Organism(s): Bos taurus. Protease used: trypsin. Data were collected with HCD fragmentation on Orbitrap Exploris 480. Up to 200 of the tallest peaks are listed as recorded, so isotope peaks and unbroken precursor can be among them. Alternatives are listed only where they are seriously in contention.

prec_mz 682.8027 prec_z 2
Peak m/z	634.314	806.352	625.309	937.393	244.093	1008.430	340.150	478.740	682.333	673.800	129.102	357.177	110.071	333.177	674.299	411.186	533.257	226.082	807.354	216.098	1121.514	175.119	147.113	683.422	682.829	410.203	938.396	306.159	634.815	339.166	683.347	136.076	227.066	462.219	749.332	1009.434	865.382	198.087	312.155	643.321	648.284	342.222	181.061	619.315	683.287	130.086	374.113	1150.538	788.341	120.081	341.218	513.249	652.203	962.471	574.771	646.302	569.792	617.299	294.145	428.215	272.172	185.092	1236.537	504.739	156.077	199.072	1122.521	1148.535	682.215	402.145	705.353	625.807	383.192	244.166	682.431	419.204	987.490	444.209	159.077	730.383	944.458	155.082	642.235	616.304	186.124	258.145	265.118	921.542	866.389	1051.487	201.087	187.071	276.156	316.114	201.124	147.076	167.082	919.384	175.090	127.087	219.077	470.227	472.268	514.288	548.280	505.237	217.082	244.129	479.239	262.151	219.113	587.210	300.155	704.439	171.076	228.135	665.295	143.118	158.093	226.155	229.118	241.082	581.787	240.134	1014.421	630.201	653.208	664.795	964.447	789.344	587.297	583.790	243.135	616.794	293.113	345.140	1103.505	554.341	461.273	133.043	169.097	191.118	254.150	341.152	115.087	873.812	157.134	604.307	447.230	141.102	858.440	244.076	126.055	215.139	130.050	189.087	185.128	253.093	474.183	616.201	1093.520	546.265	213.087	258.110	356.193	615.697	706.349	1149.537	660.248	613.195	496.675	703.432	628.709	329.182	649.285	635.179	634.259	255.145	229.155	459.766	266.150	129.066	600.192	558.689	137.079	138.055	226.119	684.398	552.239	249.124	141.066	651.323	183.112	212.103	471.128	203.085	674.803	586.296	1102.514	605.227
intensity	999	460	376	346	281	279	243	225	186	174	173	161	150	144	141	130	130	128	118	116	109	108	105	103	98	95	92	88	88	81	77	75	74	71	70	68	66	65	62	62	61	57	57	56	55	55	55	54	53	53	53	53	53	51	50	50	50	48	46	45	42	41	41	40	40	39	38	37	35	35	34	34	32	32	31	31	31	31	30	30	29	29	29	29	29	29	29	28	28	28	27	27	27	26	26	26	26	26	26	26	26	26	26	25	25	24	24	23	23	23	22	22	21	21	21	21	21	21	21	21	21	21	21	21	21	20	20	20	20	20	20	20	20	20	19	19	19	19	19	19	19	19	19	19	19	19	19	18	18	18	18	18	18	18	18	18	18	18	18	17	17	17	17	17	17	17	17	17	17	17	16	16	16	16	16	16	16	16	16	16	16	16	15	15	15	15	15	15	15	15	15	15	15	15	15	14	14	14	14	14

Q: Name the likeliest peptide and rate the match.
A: QDLAMGTDAEGEK
Confidence: confident, 99%
Other candidates: nothing close

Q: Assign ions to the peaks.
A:
m/z 147.113: y1
m/z 276.156: y2
m/z 333.177: y3
m/z 462.219: y4
m/z 533.257: y5
m/z 648.284: y6
m/z 749.332: y7
m/z 806.352: y8
m/z 937.393: y9
m/z 1008.430: y10
m/z 1121.514: y11
m/z 1236.537: y12
m/z 244.093: b2
m/z 357.177: b3
m/z 428.215: b4
m/z 129.102: y1-H2O
m/z 130.086: y1-NH3
m/z 258.145: y2-H2O
m/z 444.209: y4-H2O
m/z 788.341: y8-H2O
m/z 919.384: y9-H2O
m/z 1103.505: y11-H2O
m/z 226.082: b2-H2O
m/z 227.066: b2-NH3
m/z 339.166: b3-H2O
m/z 340.150: b3-NH3
m/z 410.203: b4-H2O
m/z 411.186: b4-NH3
m/z 1014.421: b10-H2O
m/z 216.098: a2
m/z 329.182: a3
m/z 673.800: p-H2O++
m/z 141.066: internal-GT-H2O
m/z 157.134: internal-LA-CO
m/z 159.077: internal-GT
m/z 175.090: internal-AM-CO
m/z 185.128: internal-LA
m/z 187.071: internal-DA
m/z 189.087: internal-TD-CO
m/z 199.072: internal-TD-H2O
m/z 201.087: internal-AE
m/z 201.124: internal-DL-CO
m/z 203.085: internal-AM
m/z 217.082: internal-TD
m/z 229.118: internal-DL
m/z 258.110: internal-AEG
m/z 300.155: internal-DLA
m/z 316.114: internal-DAE
m/z 345.140: internal-GTDA
m/z 341.152: b3-NH3 isotope
m/z 649.285: y6 isotope
m/z 674.299: p-H2O++ isotope
m/z 674.803: p-H2O++ 2nd isotope
m/z 789.344: y8-H2O isotope
m/z 807.354: y8 isotope
m/z 938.396: y9 isotope
m/z 1009.434: y10 isotope
m/z 1122.521: y11 isotope

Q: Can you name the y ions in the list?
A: y1, y2, y3, y4, y5, y6, y7, y8, y9, y10, y11 and y12.

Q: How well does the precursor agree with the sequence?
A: Calculated m/z: 682.8036; error: -1.3 ppm.

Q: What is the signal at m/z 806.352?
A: m/z 806.352 = y8; the last 8 residues (GTDAEGEK), charge 1+.